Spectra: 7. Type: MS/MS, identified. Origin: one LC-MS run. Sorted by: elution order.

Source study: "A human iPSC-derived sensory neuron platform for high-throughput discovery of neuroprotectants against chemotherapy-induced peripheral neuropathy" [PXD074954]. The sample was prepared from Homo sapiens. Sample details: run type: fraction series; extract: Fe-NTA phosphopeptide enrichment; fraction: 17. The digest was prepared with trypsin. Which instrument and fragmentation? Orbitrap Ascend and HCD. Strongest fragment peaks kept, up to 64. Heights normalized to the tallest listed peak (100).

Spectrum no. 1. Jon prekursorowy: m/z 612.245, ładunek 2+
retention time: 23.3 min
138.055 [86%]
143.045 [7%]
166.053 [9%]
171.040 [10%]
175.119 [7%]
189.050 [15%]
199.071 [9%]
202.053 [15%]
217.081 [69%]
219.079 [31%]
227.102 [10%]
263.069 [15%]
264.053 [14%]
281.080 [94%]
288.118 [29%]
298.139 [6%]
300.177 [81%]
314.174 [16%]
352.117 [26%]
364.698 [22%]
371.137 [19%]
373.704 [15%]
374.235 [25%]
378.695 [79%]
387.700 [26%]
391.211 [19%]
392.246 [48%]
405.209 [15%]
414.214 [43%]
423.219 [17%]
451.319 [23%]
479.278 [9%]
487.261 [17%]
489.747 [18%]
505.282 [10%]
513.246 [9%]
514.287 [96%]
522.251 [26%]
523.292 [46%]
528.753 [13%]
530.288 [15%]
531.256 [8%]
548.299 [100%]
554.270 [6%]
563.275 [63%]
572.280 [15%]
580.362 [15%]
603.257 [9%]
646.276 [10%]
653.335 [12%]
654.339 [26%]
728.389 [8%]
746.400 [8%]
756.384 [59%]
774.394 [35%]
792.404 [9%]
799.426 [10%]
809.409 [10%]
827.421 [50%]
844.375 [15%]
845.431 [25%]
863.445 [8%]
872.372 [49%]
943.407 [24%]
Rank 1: [TMTpro]-SSS[Phospho]PEAM[Oxidation]D (confident)
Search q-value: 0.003
Ion assignments:
- y2, 281.080
- y3, 352.117
- b1, 392.246
- b2, 479.278
- b3, 646.276
- b5, 872.372
- b6, 943.407
- y2-CH4SO, 217.081
- y2-H2O, 263.069
- y3-CH4SO, 288.118
- b3-H3PO4, 548.299
- b5-H3PO4, 774.394
- b6-H3PO4, 845.431
- a5, 844.375
- internal-PEA, 298.139

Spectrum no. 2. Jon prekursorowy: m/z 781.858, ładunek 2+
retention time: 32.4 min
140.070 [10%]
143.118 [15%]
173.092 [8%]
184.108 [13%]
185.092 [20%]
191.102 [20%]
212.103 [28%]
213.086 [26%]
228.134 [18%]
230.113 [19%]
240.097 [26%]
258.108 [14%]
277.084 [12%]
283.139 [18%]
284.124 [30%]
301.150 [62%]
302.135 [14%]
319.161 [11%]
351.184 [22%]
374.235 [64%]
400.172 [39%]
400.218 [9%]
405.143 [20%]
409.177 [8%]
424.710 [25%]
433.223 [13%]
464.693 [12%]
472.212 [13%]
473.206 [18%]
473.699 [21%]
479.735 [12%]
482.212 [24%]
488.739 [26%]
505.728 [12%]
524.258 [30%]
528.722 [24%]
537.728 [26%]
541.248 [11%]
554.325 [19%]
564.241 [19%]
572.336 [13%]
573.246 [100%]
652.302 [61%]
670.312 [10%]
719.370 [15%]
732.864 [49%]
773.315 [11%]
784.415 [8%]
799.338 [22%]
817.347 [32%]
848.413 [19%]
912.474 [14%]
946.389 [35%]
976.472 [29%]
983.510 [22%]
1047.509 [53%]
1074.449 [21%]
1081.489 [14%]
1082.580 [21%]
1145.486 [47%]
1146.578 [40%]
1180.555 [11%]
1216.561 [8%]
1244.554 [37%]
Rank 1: [TMTpro]-S[Phospho]PTM[Oxidation]EQAVQTA (confident)
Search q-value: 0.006
Ion assignments:
- y2, 191.102
- y3, 319.161
- b1, 472.212
- b3, 670.312
- b4, 817.347
- b5, 946.389
- b6, 1074.449
- b7, 1145.486
- b8, 1244.554
- y2-H2O, 173.092
- y3-H2O, 301.150
- y3-NH3, 302.135
- y4-H2O, 400.218
- b3-H3PO4, 572.336
- b3-H2O, 652.302
- b4-H3PO4, 719.370
- b4-H2O, 799.338
- b5-H3PO4, 848.413
- b6-H3PO4, 976.472
- b7-H3PO4, 1047.509
- b7-CH4SO, 1081.489
- b8-H3PO4, 1146.578
- b8-CH4SO, 1180.555
- a8, 1216.561
- p-H3PO4(2+), 732.864
- internal-QT-H2O, 212.103
- internal-VQ, 228.134
- internal-QT, 230.113
- internal-EQ-H2O, 240.097
- internal-EQ, 258.108
- internal-M[Oxidation]E, 277.084
- internal-M[Oxidation]EQ, 405.143

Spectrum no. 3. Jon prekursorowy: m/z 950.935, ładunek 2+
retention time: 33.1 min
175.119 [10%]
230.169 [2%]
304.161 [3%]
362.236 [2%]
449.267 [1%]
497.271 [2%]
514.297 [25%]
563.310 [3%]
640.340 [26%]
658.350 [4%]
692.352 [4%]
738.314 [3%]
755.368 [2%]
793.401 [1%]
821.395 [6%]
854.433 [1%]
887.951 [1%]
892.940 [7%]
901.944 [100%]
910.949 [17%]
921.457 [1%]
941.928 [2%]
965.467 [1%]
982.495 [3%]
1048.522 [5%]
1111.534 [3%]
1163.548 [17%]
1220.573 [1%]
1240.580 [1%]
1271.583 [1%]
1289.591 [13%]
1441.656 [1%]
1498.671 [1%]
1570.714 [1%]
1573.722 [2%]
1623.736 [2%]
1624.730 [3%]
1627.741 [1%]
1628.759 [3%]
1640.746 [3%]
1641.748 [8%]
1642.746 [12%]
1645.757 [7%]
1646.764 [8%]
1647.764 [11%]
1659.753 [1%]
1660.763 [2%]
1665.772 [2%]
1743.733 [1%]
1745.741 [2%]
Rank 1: [TMTpro]-GSNEEQVN[Deamidated]GS[Phospho]PLER (probable)
Ion assignments:
- y1, 175.119
- y2, 304.161
- y4, 514.297
- y6, 738.314
- b1, 362.236
- b2, 449.267
- b3, 563.310
- b4, 692.352
- b5, 821.395
- b7, 1048.522
- b8, 1163.548
- b9, 1220.573
- y4-NH3, 497.271
- y6-H3PO4, 640.340
- y7-H3PO4, 755.368
- y8-H3PO4, 854.433
- y9-H3PO4, 982.495
- y10-H3PO4, 1111.534
- y11-H3PO4, 1240.580
- y13-H3PO4, 1441.656
- b10-H3PO4, 1289.591
- b13-H3PO4, 1628.759
- a5, 793.401
- p-H3PO4(2+), 901.944
- p-H2O(2+), 941.928

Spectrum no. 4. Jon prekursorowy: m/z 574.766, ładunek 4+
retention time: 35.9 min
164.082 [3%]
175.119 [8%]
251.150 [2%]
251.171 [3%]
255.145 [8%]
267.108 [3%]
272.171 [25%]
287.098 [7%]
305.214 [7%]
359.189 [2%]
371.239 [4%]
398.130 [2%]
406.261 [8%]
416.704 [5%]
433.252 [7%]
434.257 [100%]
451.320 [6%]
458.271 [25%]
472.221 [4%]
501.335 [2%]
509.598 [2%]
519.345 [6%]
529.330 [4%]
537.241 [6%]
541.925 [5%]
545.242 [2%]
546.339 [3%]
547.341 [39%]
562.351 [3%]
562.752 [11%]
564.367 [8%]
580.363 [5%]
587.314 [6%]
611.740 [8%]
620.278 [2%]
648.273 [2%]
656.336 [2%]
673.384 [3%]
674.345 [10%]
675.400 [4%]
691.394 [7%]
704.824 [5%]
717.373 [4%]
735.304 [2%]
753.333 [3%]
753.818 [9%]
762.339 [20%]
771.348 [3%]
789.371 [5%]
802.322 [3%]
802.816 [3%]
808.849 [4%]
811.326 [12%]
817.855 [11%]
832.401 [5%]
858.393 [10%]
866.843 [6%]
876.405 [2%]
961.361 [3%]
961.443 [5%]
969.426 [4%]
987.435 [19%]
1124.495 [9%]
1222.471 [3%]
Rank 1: [TMTpro]-EIQN[Deamidated]GNLHES[Phospho]DSESVPR (probable)
Ion assignments:
- y1, 175.119
- y2, 272.171
- y3, 371.239
- y4, 458.271
- y5, 587.314
- y6, 674.345
- y7, 789.371
- y10, 1222.471
- y10(2+), 611.740
- y13(2+), 753.818
- y14(2+), 811.326
- b1, 434.257
- b2, 547.341
- b3, 675.400
- y2-NH3, 255.145
- y6-H2O, 656.336
- y8-H3PO4, 858.393
- y9-H3PO4, 987.435
- y10-H3PO4, 1124.495
- y10-H3PO4(2+), 562.752
- y13-H3PO4(2+), 704.824
- y14-H3PO4(2+), 762.339
- y14-H2O(2+), 802.322
- y14-NH3(2+), 802.816
- y15-NH3(2+), 866.843
- b2-H2O, 529.330
- a1, 406.261
- a2, 519.345
- internal-LH, 251.150
- internal-HE, 267.108
- internal-N[Deamidated]GN, 287.098
- whole tag, 305.214

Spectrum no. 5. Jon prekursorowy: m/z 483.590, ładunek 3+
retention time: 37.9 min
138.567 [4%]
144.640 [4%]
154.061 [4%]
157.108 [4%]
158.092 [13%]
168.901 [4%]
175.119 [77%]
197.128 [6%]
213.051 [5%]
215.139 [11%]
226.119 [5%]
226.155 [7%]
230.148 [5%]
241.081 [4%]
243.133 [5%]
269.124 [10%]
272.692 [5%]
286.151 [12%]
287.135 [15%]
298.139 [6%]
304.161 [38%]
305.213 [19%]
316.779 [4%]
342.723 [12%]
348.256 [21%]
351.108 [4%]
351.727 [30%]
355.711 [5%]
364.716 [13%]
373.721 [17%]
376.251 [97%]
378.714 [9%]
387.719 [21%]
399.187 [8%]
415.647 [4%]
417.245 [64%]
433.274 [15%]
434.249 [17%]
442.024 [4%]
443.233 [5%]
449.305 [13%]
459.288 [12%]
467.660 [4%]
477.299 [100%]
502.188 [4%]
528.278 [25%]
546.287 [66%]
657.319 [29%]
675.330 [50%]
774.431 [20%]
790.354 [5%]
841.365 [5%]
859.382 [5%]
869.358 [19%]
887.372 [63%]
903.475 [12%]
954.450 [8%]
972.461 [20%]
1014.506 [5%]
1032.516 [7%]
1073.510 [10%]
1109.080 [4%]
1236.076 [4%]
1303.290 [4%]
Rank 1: [TMTpro]-ATIS[Dehydrated]DEEIER (probable)
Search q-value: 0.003
Ion assignments:
- y1, 175.119
- y2, 304.161
- y3, 417.245
- y4, 546.287
- y5, 675.330
- y6, 790.354
- y7, 859.382
- y8, 972.461
- y9, 1073.510
- b1, 376.251
- b2, 477.299
- b5, 774.431
- b6, 903.475
- b7, 1032.516
- y1-H2O, 157.108
- y1-NH3, 158.092
- y2-H2O, 286.151
- y2-NH3, 287.135
- y4-H2O, 528.278
- y5-H2O, 657.319
- y7-H2O, 841.365
- y8-H2O, 954.450
- b2-H2O, 459.288
- b7-H2O, 1014.506
- a1, 348.256
- a2, 449.305
- internal-TI-H2O, 197.128
- internal-TI, 215.139
- internal-EI, 243.133
- internal-IS[Dehydrated]D, 298.139
- internal-TIS[Dehydrated]D, 399.187
- whole tag, 305.213

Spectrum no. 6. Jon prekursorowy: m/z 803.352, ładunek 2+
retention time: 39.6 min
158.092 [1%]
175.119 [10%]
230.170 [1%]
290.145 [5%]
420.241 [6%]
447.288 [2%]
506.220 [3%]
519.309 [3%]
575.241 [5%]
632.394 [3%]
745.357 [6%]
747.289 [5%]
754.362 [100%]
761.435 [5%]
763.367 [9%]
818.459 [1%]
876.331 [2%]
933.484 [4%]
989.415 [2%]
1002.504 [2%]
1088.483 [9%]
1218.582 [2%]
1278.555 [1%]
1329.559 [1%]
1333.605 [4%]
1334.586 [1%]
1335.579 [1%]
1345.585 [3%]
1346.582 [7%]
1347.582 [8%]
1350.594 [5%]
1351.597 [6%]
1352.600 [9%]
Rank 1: [TMTpro]-DVLEGDS[Phospho]SEDR (confident)
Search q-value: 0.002
Ion assignments:
- y1, 175.119
- y2, 290.145
- y4, 506.220
- b1, 420.241
- b2, 519.309
- b3, 632.394
- b4, 761.435
- b5, 818.459
- b6, 933.484
- y1-NH3, 158.092
- y5-H3PO4, 575.241
- y7-H3PO4, 747.289
- y8-H3PO4, 876.331
- y9-H3PO4, 989.415
- y10-H3PO4, 1088.483
- b7-H3PO4, 1002.504
- b9-H3PO4, 1218.582
- b10-H3PO4, 1333.605
- p-H3PO4(2+), 754.362

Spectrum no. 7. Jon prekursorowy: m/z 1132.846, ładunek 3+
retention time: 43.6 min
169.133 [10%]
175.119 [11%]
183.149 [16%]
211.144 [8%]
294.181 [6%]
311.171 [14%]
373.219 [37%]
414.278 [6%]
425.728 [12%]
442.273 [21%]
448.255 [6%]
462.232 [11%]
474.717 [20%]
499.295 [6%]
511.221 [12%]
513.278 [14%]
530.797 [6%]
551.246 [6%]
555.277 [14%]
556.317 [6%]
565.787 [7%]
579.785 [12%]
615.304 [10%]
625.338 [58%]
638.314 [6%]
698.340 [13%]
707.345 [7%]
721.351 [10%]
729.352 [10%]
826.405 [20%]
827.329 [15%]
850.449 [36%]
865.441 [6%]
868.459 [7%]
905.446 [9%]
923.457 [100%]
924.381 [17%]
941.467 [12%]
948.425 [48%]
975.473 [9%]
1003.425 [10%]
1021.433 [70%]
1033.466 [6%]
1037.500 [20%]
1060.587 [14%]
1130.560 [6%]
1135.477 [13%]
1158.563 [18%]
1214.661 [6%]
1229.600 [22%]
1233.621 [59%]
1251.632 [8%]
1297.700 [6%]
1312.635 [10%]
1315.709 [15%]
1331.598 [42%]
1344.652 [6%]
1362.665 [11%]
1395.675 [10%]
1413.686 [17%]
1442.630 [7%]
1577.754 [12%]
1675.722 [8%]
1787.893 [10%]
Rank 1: [TMTpro]-HGGS[Phospho]PQPLATT[Phospho]PLSQEPVNPPSEAS[Phospho]PTR (probable); or [TMTpro]-HGGS[Phospho]PQPLAT[Phospho]TPLSQEPVNPPSEAS[Phospho]PTR (unlikely)
The peaks do not settle the modification site.
Ion assignments under the best match:
- y1, 175.119
- y3, 373.219
- y7, 827.329
- y8, 924.381
- y9, 1021.433
- y9(2+), 511.221
- y10, 1135.477
- y12, 1331.598
- y15, 1675.722
- b1, 442.273
- b2, 499.295
- b3, 556.317
- b6, 948.425
- b6(2+), 474.717
- b8, 1158.563
- b8(2+), 579.785
- b9, 1229.600
- b9(2+), 615.304
- b16(2+), 1033.466
- y5-H3PO4, 513.278
- y7-H3PO4, 729.352
- y8-H3PO4, 826.405
- y9-H3PO4, 923.457
- y9-H2O, 1003.425
- y9-H3PO4(2+), 462.232
- y10-H3PO4, 1037.500
- y12-H3PO4, 1233.621
- y13-H3PO4, 1362.665
- y13-H2O, 1442.630
- y15-H3PO4, 1577.754
- y17-H3PO4, 1787.893
- b4-H3PO4, 625.338
- b6-H3PO4, 850.449
- b6-H3PO4(2+), 425.728
- b8-H3PO4, 1060.587
- b8-H3PO4(2+), 530.797
- b10-H2O, 1312.635
- b11-H3PO4, 1413.686
- b11-H3PO4(2+), 707.345
- b23-H3PO4(2+), 1344.652
- a1, 414.278
- a8, 1130.560
- internal-PL-CO, 183.149
- internal-PL, 211.144
- internal-PVN, 311.171
- internal-PLSQE, 555.277